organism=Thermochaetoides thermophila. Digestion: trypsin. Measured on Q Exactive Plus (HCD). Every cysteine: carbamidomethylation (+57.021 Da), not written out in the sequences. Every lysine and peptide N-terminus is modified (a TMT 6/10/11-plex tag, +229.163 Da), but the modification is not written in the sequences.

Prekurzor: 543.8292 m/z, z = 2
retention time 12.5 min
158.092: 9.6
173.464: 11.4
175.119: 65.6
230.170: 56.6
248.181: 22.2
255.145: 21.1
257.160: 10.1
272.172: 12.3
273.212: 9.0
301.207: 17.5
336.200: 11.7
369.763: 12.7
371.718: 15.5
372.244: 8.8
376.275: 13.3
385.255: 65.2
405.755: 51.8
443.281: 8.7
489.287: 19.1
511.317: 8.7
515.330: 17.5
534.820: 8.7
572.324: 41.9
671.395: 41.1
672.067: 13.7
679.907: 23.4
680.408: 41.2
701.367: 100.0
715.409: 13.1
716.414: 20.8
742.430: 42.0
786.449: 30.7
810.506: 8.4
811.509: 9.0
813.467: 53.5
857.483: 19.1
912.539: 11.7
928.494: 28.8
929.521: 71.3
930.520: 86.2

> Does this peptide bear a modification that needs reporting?
Nope.

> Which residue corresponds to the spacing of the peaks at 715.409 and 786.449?
Measured gap 71.040 versus residue mass 71.037: a match to alanine (A).

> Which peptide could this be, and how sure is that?
- AAAEVAAVR, 90%

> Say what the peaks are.
175.119: y1, 230.170: tag ion, 813.467: b7, 742.430: b6, 572.324: b4, 671.395: b5, 786.449: y8, 515.330: y5, 301.207: b1, 715.409: y7, 912.539: b8, 257.160: y2-NH3, 158.092: y1-NH3, 273.212: a1, 372.244: b2, 443.281: b3, 534.820: precursor-H2O++

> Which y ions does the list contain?
y1, y5, y7 and y8.

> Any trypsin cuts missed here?
Missed cleavages: none.

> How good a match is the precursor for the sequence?
By calculation the m/z is 543.8271, which means an error of +3.9 ppm.

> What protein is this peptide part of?
Uncharacterized protein (CTHT_0043130, G0SAQ6, Chaetomium thermophilum), residues 1111 to 1119.